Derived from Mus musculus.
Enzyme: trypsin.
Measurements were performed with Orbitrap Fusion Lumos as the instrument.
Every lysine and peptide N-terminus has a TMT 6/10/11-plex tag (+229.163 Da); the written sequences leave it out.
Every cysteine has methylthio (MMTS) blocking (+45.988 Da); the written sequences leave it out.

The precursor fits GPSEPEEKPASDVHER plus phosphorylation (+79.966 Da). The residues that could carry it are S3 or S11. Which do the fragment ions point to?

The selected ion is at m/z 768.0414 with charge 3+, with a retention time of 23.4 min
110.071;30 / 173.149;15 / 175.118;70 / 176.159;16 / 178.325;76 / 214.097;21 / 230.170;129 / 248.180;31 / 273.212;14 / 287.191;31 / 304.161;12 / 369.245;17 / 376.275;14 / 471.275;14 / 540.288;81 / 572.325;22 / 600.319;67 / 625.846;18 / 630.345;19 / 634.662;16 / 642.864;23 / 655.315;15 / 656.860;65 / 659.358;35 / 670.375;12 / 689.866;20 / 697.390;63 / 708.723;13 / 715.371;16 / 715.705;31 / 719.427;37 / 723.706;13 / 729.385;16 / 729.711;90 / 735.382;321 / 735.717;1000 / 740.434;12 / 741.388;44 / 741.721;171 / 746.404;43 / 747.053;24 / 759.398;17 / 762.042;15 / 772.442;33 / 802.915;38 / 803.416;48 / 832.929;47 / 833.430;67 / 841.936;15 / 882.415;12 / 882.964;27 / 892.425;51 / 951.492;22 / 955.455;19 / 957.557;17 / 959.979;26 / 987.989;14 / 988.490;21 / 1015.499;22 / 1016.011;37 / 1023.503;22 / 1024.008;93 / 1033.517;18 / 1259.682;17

On the basis of b4 at 600.319, b8(2+) at 656.860 and b7 at 955.455, the site that fits is S11, not S3. Result: site S11, GPSEPEEKPAS(+79.97)DVHER.

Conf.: very high
Assignments:
735.382: parent-98(3+)
230.170: tag ion
540.288: y4
175.118: y1
833.430: b12-98(2+) iso1
600.319: b4
656.860: b8(2+)
892.425: y8-98
803.416: y12-98(2+) iso1
832.929: b12-98(2+)
802.915: y12-98(2+)
287.191: b1
110.071: imm. H
572.325: a4
689.866: y10-98(2+)
955.455: b7
655.315: y5
762.042: parent-18(3+)
471.275: b3
304.161: y2